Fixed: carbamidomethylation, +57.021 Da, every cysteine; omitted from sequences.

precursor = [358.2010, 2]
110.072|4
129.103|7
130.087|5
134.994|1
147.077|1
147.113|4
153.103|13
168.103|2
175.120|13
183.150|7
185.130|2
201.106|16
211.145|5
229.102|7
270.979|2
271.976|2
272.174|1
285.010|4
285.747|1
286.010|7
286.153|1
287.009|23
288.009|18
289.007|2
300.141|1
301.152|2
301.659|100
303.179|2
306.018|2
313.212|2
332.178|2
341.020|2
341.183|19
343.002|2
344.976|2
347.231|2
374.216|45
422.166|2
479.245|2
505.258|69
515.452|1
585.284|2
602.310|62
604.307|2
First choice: IPMAQR (prob. 98%)
Elemental formula: C30H54N10O8S | Monoisotopic mass: 714.3847 Da | Intensity explained: 70% | Bond coverage: 5 of 5 | Precursor neutral mass: 714.387 Da | Stretches of unproven order: none
Annotation:
175.12: y1
303.18: y2
374.22: y3
505.26: y4
602.31: y5
301.66: y5++
211.15: b2
286.15: y2-NH3
585.28: y5-NH3
183.15: a2
201.11: PM-CO internal
229.10: PM internal
300.14: PMA internal

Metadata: Sample source (organism): Homo sapiens. Cleaved with trypsin. Fragmentation: HCD.